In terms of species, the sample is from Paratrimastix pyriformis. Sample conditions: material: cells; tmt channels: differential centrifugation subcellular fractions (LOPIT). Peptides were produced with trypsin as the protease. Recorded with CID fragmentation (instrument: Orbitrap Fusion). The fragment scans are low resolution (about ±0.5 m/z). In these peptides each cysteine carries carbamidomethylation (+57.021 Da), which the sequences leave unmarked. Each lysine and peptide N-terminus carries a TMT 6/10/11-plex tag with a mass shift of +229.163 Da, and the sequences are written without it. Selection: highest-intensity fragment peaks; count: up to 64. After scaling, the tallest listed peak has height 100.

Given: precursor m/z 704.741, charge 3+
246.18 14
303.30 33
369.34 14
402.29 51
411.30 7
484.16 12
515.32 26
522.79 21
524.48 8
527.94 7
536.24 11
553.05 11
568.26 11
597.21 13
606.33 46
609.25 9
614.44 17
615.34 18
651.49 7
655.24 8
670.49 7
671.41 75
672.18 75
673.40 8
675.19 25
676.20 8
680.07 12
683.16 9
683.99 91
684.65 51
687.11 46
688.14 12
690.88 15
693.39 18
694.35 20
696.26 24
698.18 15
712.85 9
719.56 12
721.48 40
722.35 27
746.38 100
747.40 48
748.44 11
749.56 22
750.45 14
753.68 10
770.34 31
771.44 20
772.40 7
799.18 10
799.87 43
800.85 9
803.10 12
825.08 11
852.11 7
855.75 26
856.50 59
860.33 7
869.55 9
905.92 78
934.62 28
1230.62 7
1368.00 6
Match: MNTVAPN[Deamidated]LSALVGVLVGAR (probable)
Formula: C90[13C]4H163N24[15N]O27S
Intensity explained: 51%
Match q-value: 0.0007
From protein: Nucleolar protein 56 (PAPYR_10545, A0ABQ8UBD6)
Organism: Paratrimastix pyriformis
Stretches of unproven order: M1-V4, P6-A10, A18-R19
Peak identities: 246.18 (y2); 303.30 (y3); 402.29 (y4); 515.32 (y5); 606.33 (b10-H2O++); 614.44 (y6); 615.34 (b10++); 671.41 (y7); 675.19 (b4 or y14-H2O++); 683.99 (y14++); 719.56 (y15++); 721.48 (b12++); 746.38 (b5); 747.40 (b5 iso1); 770.34 (y8); 771.44 (y8 iso1); 799.87 (b14++); 905.92 (b16++)